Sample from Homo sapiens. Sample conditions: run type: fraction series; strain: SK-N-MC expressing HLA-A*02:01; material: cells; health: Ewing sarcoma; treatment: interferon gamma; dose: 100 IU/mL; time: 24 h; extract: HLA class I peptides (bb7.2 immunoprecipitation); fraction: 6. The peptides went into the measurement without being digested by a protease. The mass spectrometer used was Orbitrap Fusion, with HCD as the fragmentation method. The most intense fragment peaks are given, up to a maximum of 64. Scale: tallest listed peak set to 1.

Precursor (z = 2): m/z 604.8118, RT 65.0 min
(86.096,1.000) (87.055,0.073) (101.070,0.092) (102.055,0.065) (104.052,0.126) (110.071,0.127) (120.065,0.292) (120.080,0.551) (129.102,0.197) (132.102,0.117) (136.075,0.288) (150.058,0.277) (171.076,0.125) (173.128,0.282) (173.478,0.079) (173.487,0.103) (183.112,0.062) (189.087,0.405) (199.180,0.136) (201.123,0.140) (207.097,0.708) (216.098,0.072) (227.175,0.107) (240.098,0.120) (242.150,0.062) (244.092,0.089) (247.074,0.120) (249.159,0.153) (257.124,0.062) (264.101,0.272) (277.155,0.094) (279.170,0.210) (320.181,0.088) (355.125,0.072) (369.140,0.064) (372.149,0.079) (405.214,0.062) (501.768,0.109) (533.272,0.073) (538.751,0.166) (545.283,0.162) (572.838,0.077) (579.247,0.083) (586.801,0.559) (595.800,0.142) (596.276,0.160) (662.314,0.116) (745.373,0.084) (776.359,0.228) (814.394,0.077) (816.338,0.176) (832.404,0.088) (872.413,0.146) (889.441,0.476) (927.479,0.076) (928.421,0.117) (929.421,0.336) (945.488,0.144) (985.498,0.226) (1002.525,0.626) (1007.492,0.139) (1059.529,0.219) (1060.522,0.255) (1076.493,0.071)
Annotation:
y1 +T	120.065
y2 +S	207.097
y3 +I	320.181
b2 +YL	277.155
b3 +Q	405.214
b4 +Q	533.272
b5 +E	662.314
b6 +N	776.359
b7 +L	889.441
b8 +I	1002.525
y1-H2O	102.055
y2-H2O	189.087
b7-NH3	872.413
b8-NH3	985.498
a2	249.159
precursor-H2O²⁺	595.800
IS-CO internal	173.128
IS-H2O internal	183.112
LI-CO internal	199.180
IS internal	201.123
EN-CO internal	216.098
LI internal	227.175
LQ internal	242.150
EN internal	244.092
QQ internal	257.124
QEN internal	372.149
imm(L/I)	86.096
imm(N)	87.055
imm(Q)	101.070
imm(Y)	136.075
Match: YLQQENLIST [very high, 99%]
Chemical formula: C53H85N13O19
Precursor error: +0.5 ppm
Intensity explained: 53%
Backbone bonds with an ion: 8 of 9
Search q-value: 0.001
Source protein: Protein NPAT (NPAT, Q14207)
Precursor neutral mass: 1207.609 Da
Order taken from the database: Y1-L2